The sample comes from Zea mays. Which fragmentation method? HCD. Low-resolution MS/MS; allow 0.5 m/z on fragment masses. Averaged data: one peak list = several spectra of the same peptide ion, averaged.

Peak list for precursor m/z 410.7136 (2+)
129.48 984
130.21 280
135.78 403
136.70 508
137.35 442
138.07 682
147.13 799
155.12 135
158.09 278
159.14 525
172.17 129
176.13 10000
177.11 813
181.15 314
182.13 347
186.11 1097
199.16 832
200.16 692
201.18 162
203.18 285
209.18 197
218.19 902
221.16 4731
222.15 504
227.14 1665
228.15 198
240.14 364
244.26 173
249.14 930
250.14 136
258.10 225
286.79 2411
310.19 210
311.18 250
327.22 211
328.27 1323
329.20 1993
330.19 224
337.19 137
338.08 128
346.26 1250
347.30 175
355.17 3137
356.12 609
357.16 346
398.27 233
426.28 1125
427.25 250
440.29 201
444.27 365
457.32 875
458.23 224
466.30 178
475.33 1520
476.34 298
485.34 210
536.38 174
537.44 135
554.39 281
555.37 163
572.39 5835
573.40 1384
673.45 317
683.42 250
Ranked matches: {"FTPEQAK": "very strong"}
Theoretical neutral mass: 819.4127 Da | Intensity explained: 45% | Bonds covered: 5 of 6 | Order not fixed by the main ion series: E4-Q5
Fragment ions:
129.48 984 none
130.21 280 y1-NH3
135.78 403 none
136.70 508 none
137.35 442 none
138.07 682 none
147.13 799 y1
155.12 135 none
158.09 278 none
159.14 525 none
172.17 129 none
176.13 10000 none
177.11 813 none
181.15 314 none
182.13 347 none
186.11 1097 none
199.16 832 none
200.16 692 none
201.18 162 none
203.18 285 none
209.18 197 none
218.19 902 y2
221.16 4731 a2
222.15 504 none
227.14 1665 none
228.15 198 none
240.14 364 none
244.26 173 none
249.14 930 b2
250.14 136 none
258.10 225 none
286.79 2411 y5++
310.19 210 none
311.18 250 none
327.22 211 none
328.27 1323 b3-H2O or y3-H2O
329.20 1993 y3-NH3 or b3-NH3
330.19 224 none
337.19 137 none
338.08 128 none
346.26 1250 b3 or y3
347.30 175 none
355.17 3137 none
356.12 609 none
357.16 346 none
398.27 233 none
426.28 1125 none
427.25 250 none
440.29 201 none
444.27 365 none
457.32 875 y4-H2O or b4-H2O
458.23 224 none
466.30 178 none
475.33 1520 y4
476.34 298 y4 M+1
485.34 210 none
536.38 174 none
537.44 135 none
554.39 281 y5-H2O
555.37 163 none
572.39 5835 y5
573.40 1384 y5 M+1
673.45 317 y6
683.42 250 none